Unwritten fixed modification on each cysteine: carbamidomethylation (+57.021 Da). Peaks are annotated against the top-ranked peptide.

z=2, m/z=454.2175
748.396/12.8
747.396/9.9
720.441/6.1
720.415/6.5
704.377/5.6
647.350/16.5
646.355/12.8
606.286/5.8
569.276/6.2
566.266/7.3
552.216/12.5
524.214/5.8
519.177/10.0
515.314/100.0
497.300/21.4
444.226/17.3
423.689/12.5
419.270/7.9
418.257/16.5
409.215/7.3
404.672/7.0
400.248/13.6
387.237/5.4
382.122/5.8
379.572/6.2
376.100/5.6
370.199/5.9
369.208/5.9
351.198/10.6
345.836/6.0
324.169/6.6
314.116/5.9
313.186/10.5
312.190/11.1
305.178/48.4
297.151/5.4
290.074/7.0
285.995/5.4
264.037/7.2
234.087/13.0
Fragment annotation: a2 at 234.087 | y3 at 305.178 | internal PLT at 312.190 | y4-H2O at 400.248 | y5-H2O at 497.300 | y5 at 515.314 | y6 at 646.355 | y7 at 747.396
Call: CTMPLTGK 0.95
Molecular formula: C37H66N10O12S2; Calculated mass: 906.4303 Da; Mass error: -10.9 ppm; Explained intensity: 47%; Backbone bonds with an ion: 4 of 7; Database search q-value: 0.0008; Residues whose order the peaks leave open: P4-L5, T6-K8

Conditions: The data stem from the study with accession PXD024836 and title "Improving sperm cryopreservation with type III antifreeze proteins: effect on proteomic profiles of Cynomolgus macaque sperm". Sample conditions: organism: Macaca fascicularis; material: sperm. For digestion, trypsin was used. These spectra were measured on timsTOF Pro.